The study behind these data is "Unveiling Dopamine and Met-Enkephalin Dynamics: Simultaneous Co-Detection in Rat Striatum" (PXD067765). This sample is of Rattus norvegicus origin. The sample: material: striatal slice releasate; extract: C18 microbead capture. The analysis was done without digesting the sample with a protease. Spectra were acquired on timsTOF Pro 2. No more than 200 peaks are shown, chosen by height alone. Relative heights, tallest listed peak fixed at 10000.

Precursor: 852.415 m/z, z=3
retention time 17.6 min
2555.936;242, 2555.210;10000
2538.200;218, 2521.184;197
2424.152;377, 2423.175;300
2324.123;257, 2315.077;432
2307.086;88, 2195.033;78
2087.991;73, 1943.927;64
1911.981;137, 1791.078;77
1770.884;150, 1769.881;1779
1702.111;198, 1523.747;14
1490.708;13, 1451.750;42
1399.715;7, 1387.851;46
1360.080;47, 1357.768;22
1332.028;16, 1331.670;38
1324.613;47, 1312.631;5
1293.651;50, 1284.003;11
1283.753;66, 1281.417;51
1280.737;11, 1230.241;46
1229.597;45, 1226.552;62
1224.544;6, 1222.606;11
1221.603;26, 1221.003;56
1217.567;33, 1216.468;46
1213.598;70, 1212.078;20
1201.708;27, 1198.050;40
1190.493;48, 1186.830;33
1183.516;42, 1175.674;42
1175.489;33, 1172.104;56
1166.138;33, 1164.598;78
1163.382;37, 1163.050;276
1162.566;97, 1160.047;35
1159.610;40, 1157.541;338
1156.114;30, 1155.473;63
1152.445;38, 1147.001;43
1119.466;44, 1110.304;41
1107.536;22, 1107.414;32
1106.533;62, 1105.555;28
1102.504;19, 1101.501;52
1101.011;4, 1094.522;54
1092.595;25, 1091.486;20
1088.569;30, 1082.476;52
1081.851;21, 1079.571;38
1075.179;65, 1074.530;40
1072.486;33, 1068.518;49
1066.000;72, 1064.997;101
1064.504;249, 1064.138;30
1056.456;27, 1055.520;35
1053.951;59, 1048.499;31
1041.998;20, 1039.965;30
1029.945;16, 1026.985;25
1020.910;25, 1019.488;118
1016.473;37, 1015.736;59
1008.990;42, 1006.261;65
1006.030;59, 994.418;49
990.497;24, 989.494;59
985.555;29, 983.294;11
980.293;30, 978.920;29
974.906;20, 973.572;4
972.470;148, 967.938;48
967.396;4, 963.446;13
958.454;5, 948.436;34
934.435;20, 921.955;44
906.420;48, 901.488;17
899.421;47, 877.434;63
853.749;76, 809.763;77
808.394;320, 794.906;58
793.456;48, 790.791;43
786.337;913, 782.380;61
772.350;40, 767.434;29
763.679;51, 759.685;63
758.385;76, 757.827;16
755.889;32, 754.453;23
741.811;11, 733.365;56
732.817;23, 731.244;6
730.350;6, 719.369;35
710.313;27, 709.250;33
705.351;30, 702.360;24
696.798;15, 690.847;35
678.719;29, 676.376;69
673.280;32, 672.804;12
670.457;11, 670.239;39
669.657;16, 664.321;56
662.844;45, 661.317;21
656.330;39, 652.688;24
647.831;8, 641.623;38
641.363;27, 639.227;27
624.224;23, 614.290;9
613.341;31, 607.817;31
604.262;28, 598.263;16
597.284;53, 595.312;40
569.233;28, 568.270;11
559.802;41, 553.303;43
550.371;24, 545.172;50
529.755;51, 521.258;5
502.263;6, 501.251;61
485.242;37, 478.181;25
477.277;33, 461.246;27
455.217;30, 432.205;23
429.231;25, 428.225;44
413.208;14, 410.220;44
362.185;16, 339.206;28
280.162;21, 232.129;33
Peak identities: y2 +VN (232.129); y11 (1217.567); y15 (1769.881); y19++ (1064.504); y20++ +W (1157.541); y21++ +K (1221.603); b3 +(ac)-AKW (428.225); b4 +G (485.242); b5 +E (614.290); b7 +GD (786.337); b12++ (719.369); b17++ (1019.488); b20 +ATN (2324.123); b20++ (1162.566); b21 +V (2423.175); b21++ (1212.078); y12-H2O (1312.631); y16-NH3++ (934.435); y18-H2O++ (1026.985); b3-H2O (410.220); b11-NH3++ (661.317); b20-NH3 (2307.086); p (2555.210); int(KWGE) (501.251); b3 isotope (429.231); int(KWGE) isotope (502.263); y19++ isotope (1064.997); y15 isotope (1770.884); b21 isotope (2424.152)
Proposed sequence: (ac)-AKWGEGDPRWIVEERADATNVN (90%)
Modified residues: acetylation on the N-terminus
Molecular formula: C111H167N33O37
Monoisotopic mass: 2554.2201 Da
Share of listed intensity explained: 65%
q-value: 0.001
Order not shown by the fragments: G6-D7, P8-I11, E13-D17, A18-N20